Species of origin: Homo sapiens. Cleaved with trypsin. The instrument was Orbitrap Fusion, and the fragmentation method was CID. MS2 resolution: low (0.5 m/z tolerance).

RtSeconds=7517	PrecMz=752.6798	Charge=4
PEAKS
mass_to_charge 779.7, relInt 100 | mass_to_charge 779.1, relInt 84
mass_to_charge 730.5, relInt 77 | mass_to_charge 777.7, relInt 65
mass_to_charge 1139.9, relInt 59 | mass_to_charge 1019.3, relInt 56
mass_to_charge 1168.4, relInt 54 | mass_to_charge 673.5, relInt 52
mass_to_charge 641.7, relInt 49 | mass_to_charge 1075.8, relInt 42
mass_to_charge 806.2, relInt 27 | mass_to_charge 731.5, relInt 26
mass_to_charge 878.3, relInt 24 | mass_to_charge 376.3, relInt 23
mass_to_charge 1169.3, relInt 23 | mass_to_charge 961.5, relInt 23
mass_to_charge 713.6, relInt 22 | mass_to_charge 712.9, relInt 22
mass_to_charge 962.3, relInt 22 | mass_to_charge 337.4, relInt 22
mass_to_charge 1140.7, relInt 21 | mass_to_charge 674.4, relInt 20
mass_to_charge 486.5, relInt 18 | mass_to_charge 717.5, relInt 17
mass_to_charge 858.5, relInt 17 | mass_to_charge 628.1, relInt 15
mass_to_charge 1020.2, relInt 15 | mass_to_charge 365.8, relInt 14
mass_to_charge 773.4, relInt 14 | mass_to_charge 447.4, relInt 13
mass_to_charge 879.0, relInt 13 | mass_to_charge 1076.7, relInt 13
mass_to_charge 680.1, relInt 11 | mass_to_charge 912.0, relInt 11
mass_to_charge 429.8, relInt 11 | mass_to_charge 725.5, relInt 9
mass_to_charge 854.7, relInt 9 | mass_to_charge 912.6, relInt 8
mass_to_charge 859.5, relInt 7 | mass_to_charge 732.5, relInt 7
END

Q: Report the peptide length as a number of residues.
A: It has 23 residues.

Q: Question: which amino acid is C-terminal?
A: It is lysine (K).

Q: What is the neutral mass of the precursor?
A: M = (m/z − 1.00728) × 4 = 3006.690 Da.

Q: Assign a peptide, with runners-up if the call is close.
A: (+229.16)-IK(+229.16)GDVPSVGLEGPDVDLQGPEAK(+229.16)
Confidence in the match: 99%
Not ruled out: -

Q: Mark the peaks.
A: 376.3 [y1]; 447.4 [y2]; 673.5 [y4]; 337.4 [y4^2]; 730.5 [y5]; 365.8 [y5^2]; 858.5 [y6]; 429.8 [y6^2]; 628.1 [b8^2]; 777.7 [b11^2]; 806.2 [b12^2]; 912.0 [b14^2]; 1075.8 [b17^2]; 1139.9 [b18^2]; 1168.4 [b19^2]; 486.5 [b5^2 or y7^2]; 854.7 [b13^2 or b4-18]; 961.5 [b15^2 or y17-18^2]; 1019.3 [y18^2 or b16^2]; 674.4 [y4 13C]; 731.5 [y5 13C]; 859.5 [y6 13C]

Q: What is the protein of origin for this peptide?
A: Neuroblast differentiation-associated protein AHNAK (AHNAK, Q09666), residues 5208 to 5230.

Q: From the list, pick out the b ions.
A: b8, b11, b12, b14, b17, b18 and b19.

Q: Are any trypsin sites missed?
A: Missed cleavages: 1; C-terminal to K2.